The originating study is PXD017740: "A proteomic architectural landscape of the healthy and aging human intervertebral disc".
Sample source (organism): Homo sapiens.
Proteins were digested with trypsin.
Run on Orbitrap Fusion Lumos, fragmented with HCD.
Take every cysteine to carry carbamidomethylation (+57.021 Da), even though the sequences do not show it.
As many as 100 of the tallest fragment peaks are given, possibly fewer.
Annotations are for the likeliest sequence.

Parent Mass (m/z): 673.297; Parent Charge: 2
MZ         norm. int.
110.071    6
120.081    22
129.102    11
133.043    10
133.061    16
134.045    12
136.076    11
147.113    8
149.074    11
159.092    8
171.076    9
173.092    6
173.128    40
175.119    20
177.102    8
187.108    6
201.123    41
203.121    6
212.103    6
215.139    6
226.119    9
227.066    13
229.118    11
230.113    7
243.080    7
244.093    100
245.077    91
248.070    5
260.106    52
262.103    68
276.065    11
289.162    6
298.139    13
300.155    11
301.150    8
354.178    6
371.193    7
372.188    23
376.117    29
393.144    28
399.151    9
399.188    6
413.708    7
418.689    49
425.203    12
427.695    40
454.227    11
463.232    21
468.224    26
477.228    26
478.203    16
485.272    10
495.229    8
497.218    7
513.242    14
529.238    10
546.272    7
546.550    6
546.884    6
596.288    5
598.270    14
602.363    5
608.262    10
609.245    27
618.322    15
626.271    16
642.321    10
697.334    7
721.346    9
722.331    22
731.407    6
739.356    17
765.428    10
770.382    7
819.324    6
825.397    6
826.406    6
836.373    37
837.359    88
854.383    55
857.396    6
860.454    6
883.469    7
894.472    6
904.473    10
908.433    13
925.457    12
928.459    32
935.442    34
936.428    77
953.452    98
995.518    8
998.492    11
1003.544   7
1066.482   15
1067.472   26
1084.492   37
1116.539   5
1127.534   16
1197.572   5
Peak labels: y1+ 134.045 | y2+ 262.103 | y3+ 393.144 | b4+ 495.229 | b5+ 626.271 | b6+ 739.356 | b7+ 854.383 | b7++ 427.695 | b8+ 953.452 | b8++ 477.228 | b9+ 1084.492 | y2-H2O+ 244.093 | y2-NH3+ 245.077 | y3-NH3+ 376.117 | b4-NH3+ 478.203 | b5-H2O+ 608.262 | b5-NH3+ 609.245 | b6-H2O+ 721.346 | b6-NH3+ 722.331 | b7-H2O+ 836.373 | b7-NH3+ 837.359 | b7-H2O++ 418.689 | b8-H2O+ 935.442 | b8-NH3+ 936.428 | b8-H2O++ 468.224 | b9-H2O+ 1066.482 | b9-NH3+ 1067.472 | b10-NH3++ 598.270 | a8+ 925.457 | internal LD-CO 201.123 | internal QT-H2O 212.103 | internal LD 229.118 | internal QT 230.113 | internal MQ 260.106 | internal HMLD 497.218 | immonium H 110.071
Leading candidate: QQTHMLDVMQD, high
Modifications: none | Intensity explained: 65% | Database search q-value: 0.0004